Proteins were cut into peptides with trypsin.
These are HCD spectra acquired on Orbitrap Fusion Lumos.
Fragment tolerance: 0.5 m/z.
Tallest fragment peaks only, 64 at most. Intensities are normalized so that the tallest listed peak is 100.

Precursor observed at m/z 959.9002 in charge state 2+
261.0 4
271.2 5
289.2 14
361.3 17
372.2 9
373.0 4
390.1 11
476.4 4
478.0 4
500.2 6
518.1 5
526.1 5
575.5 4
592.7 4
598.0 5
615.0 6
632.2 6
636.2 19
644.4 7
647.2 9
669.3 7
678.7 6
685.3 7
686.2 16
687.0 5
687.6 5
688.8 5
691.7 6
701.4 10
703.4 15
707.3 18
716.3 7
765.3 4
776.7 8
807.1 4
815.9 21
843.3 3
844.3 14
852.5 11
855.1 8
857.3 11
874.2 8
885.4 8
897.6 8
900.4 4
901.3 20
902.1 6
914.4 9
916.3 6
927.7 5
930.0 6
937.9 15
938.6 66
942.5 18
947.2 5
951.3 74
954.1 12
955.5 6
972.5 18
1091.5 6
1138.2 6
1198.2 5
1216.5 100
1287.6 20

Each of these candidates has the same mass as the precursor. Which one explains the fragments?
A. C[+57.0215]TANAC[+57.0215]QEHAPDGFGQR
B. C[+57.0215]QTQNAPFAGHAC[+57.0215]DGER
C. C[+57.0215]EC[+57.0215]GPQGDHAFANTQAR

B
Compare the matched b and y ions: 4 for A, 19 for B and 2 for C.

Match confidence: confident
Ions assigned: y3 361.3 | y5 636.2 | y6 707.3 | y7 844.3 | y8 901.3 | y9 972.5 | y11 1216.5 | y12 1287.6 | y12 2+ 644.4 | y13 2+ 701.4 | y14 2+ 765.3 | y15 2+ 815.9 | b2 289.2 | b3 390.1 | b4 518.1 | b5 632.2 | b6 703.4 | y9-NH3 955.5 | b2-H2O 271.2 | b3-H2O 372.2 | b4-H2O 500.2 | b6-H2O 685.3 | b6-NH3 686.2 | precursor-H2O 2+ 951.3 | y8 M+1 902.1